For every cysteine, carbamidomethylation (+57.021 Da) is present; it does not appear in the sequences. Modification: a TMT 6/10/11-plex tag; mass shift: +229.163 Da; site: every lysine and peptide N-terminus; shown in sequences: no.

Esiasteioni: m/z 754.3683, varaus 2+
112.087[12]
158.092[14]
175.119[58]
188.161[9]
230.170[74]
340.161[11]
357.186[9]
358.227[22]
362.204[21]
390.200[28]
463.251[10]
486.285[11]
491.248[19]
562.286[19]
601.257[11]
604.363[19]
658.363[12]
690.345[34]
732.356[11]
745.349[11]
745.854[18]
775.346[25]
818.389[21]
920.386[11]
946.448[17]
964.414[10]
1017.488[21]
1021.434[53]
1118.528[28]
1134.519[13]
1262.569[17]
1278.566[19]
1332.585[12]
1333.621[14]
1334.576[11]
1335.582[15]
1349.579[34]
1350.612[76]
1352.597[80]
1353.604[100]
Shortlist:
1. CTAQCGGGIQAR (confidence 0.99)
Modified residues: only the fixed ones
Chemical formula: C56[13C]4H103N20[15N]O20S2
Monoisotopic mass: 1506.7234 Da
Precursor mass error: -0.9 ppm
Share of listed intensity explained: 52%
From protein: Semaphorin-5A (SEMA5A, Q13591)
Organism: Homo sapiens
Order not shown by the fragments: none
Ions assigned:
| m/z | ion |
|---|---|
| 175.119 | y1 |
| 658.363 | y7 |
| 818.389 | y8 |
| 946.448 | y9 |
| 1017.488 | y10 |
| 1118.528 | y11 |
| 390.200 | b1 |
| 491.248 | b2 |
| 562.286 | b3 |
| 690.345 | b4 |
| 964.414 | b7 |
| 1021.434 | b8 |
| 1134.519 | b9 |
| 1262.569 | b10 |
| 1333.621 | b11 |
| 158.092 | y1-NH3 |
| 357.186 | y3-NH3 |
| 362.204 | a1 |
| 463.251 | a2 |
| 745.854 | parent-NH3++ |
| 112.087 | R-NH3 immonium |
| 230.170 | whole tag |

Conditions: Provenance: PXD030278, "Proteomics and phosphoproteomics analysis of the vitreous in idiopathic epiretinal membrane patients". Source organism: Homo sapiens. Sample conditions: material: vitreous humor. The digest was prepared with trypsin. Mass spectrometer Orbitrap Exploris 480, fragmentation HCD.